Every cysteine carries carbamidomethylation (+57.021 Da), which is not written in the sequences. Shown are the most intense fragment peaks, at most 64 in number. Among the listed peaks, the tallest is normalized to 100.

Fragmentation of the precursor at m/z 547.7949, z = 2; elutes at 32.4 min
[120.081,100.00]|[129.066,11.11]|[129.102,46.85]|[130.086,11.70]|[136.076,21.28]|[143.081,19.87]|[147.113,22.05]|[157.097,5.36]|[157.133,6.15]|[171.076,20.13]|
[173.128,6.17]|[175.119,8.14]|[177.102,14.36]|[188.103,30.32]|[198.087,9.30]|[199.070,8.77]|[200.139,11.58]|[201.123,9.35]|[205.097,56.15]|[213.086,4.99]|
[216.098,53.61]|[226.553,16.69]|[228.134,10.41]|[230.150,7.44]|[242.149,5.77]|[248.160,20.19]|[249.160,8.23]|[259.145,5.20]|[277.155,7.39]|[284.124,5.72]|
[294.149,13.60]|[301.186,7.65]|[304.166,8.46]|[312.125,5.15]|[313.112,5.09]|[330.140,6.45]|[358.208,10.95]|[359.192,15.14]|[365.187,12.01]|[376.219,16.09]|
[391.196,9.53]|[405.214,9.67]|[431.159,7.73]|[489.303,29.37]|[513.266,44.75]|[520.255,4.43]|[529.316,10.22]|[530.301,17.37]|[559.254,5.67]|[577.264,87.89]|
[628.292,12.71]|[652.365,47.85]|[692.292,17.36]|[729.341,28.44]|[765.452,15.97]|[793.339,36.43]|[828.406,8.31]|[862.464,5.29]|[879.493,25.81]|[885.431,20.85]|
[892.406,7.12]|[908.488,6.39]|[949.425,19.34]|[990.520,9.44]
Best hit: NTNIYLQTK 99%
Modifications: none
Theoretical neutral mass: 1093.5768 Da
Share of listed intensity explained: 36%
Bond coverage: 7 of 8
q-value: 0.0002
Taxon: Fervidobacterium pennivorans
Observed mass: 1093.575 Da
Stretches of unproven order: N1-T2
Marked peaks:
[120.081,100.00] (unassigned)|[129.066,11.11] (unassigned)|[129.102,46.85] (y1-H2O)|[130.086,11.70] (y1-NH3)|[136.076,21.28] (immonium Y)|[143.081,19.87] (unassigned)|[147.113,22.05] (y1)|[157.097,5.36] (unassigned)|[157.133,6.15] (unassigned)|[171.076,20.13] (unassigned)|
[173.128,6.17] (unassigned)|[175.119,8.14] (unassigned)|[177.102,14.36] (unassigned)|[188.103,30.32] (a2)|[198.087,9.30] (b2-H2O)|[199.070,8.77] (b2-NH3)|[200.139,11.58] (unassigned)|[201.123,9.35] (unassigned)|[205.097,56.15] (unassigned)|[213.086,4.99] (unassigned)|
[216.098,53.61] (b2)|[226.553,16.69] (unassigned)|[228.134,10.41] (unassigned)|[230.150,7.44] (y2-H2O)|[242.149,5.77] (unassigned)|[248.160,20.19] (y2)|[249.160,8.23] (unassigned)|[259.145,5.20] (unassigned)|[277.155,7.39] (unassigned)|[284.124,5.72] (unassigned)|
[294.149,13.60] (unassigned)|[301.186,7.65] (unassigned)|[304.166,8.46] (unassigned)|[312.125,5.15] (unassigned)|[313.112,5.09] (b3-NH3)|[330.140,6.45] (b3)|[358.208,10.95] (y3-H2O)|[359.192,15.14] (y3-NH3)|[365.187,12.01] (unassigned)|[376.219,16.09] (y3)|
[391.196,9.53] (int NIY)|[405.214,9.67] (unassigned)|[431.159,7.73] (unassigned)|[489.303,29.37] (y4)|[513.266,44.75] (unassigned)|[520.255,4.43] (unassigned)|[529.316,10.22] (unassigned)|[530.301,17.37] (unassigned)|[559.254,5.67] (unassigned)|[577.264,87.89] (unassigned)|
[628.292,12.71] (unassigned)|[652.365,47.85] (y5)|[692.292,17.36] (unassigned)|[729.341,28.44] (unassigned)|[765.452,15.97] (y6)|[793.339,36.43] (unassigned)|[828.406,8.31] (unassigned)|[862.464,5.29] (y7-NH3)|[879.493,25.81] (y7)|[885.431,20.85] (unassigned)|
[892.406,7.12] (unassigned)|[908.488,6.39] (unassigned)|[949.425,19.34] (unassigned)|[990.520,9.44] (unassigned)
Looks chimeric with: FGVTDPDAM(+15.99)K, charge 2, m/z 548.75; its peaks: b2 205.10, y2 294.15, b3 304.17, y3 365.19, b4 405.21, y5 577.26, y6 692.29, y7 793.34, y8 892.41, y9 949.43

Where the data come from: This one is from Fervidobacterium pennivorans DSM 9078. Proteins were extracted by bead-beating, briefly run into SDS-PAGE as a single band, alkylated and digested with trypsin. Peptides were analysed on an Orbitrap Exploris 480 in data-dependent mode and quantified by spectral counting. Sample conditions: strain: DSM 9078; genome: CP003260. Cleaved with trypsin. Acquisition instrument: Orbitrap Exploris 480.